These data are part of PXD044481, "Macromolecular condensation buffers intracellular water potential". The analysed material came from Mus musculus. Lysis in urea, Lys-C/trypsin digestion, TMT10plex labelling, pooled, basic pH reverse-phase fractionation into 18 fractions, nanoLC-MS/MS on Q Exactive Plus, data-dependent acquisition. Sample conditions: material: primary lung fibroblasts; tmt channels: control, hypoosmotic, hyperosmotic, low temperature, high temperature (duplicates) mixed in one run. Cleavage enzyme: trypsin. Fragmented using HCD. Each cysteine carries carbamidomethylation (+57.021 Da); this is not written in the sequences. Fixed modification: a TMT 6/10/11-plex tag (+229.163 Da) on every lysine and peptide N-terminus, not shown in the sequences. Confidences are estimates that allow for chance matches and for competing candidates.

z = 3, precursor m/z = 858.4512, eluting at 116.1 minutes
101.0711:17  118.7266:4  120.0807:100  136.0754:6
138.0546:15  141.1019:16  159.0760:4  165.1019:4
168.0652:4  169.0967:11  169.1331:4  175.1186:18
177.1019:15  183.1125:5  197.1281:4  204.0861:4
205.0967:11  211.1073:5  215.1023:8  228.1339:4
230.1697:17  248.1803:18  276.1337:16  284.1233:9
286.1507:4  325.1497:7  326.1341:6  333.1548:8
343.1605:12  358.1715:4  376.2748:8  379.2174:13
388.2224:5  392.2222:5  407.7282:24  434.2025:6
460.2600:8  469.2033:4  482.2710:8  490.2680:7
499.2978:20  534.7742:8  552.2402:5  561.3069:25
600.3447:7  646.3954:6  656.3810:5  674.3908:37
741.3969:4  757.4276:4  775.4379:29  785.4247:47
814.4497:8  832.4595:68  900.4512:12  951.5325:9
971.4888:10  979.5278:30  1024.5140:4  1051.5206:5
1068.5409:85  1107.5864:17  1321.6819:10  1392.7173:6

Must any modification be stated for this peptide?
Yes, this peptide carries deamidation on N15.

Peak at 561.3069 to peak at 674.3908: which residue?
Difference 113.0839, in line with leucine or isoleucine (L/I) (residue mass 113.0841).

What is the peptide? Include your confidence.
TETITGFQVDAIPAN[Deamidated]GQTPVQR
Conf.: very strong, 99%

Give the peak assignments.
175.1186: y1 +R, 499.2978: y4 +PVQ, 600.3447: y5 +T, 785.4247: y7 +GQ, 900.4512: y8 +N[Deamidated], 971.4888: y9 +A, 1068.5409: y10 +P, 534.7742: y10^2, 460.2600: b2 +TE, 561.3069: b3 +T, 674.3908: b4 +I, 775.4379: b5 +T, 832.4595: b6 +G, 979.5278: b7 +F, 1107.5864: b8 +Q, 1321.6819: b10 +VD, 1392.7173: b11 +A, 286.1507: y2-17, 482.2710: y4-17, 1051.5206: y10-17, 656.3810: b4-18, 757.4276: b5-18, 814.4497: b6-18, 646.3954: a4, 951.5325: a7, 141.1019: int PA-28, 159.0760: int TG, 169.0967: int PA, 169.1331: int PV-28, 177.1019: int GF-28, 197.1281: int PV, 205.0967: int GF, 215.1023: int VD, 228.1339: int QV, 276.1337: int FQ, 284.1233: int PAN[Deamidated], 333.1548: int GFQ, 343.1605: int QVD, 434.2025: int TGFQ, 469.2033: int PAN[Deamidated]GQ, 101.0711: immonium Q, 120.0807: immonium F, 230.1697: whole tag

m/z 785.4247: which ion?
You are looking at y7 at m/z 785.4247, which corresponds to the last 7 residues (GQTPVQR), charge 1+.

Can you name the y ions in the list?
y1, y4, y5, y7, y8, y9 and y10.

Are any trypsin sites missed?
No missed sites.